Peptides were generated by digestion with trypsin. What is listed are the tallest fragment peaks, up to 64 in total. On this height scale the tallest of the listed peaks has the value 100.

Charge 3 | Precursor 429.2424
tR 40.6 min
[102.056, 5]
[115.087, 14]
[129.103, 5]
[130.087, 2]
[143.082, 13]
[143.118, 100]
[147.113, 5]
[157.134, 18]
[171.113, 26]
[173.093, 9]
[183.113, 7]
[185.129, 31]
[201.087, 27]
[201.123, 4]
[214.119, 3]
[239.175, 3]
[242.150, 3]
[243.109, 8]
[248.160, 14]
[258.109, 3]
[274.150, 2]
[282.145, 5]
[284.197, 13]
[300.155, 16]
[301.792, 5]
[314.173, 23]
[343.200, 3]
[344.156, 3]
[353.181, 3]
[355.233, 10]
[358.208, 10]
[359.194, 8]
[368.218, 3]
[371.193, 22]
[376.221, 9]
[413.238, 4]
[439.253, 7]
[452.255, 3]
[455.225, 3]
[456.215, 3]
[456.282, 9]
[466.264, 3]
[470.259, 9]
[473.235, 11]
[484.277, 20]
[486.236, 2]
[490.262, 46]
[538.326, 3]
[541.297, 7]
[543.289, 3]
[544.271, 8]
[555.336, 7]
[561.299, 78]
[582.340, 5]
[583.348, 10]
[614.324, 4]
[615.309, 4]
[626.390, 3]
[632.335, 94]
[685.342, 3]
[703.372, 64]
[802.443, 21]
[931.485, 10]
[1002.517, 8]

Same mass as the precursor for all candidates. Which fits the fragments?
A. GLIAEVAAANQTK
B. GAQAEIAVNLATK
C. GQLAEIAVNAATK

A, peptide GLIAEVAAANQTK. Match counts for b and y ions: 15 for A, 2 for B and 2 for C.

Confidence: confident
Assignments:
imm(E)	102.06
internal AA-CO	115.09
y1-H2O+	129.10
y1-NH3+	130.09
internal AA	143.08
a2+	143.12
y1+	147.11
internal IA-CO	157.13
b2+	171.11
internal AE-CO	173.09
internal IA	185.13
internal AE	201.09
internal AAA	214.12
internal VAA	242.15
internal NQ	243.11
y2+	248.16
internal AEV-H2O	282.15
b3+	284.20
internal AEV	300.16
internal IAE	314.17
internal NQT	344.16
b4+	355.23
y3-H2O+	358.21
y3-NH3+	359.19
internal AEVA	371.19
y3+	376.22
internal IAEV	413.24
a5+	456.28
b5-H2O+	466.26
y4-NH3+	473.24
b5+	484.28
y4+	490.26
y5-H2O+	543.29
y5-NH3+	544.27
y5+	561.30
b6+	583.35
y6-H2O+	614.32
y6-NH3+	615.31
y6+	632.34
y7+	703.37
y8+	802.44
y9+	931.49
y10+	1002.52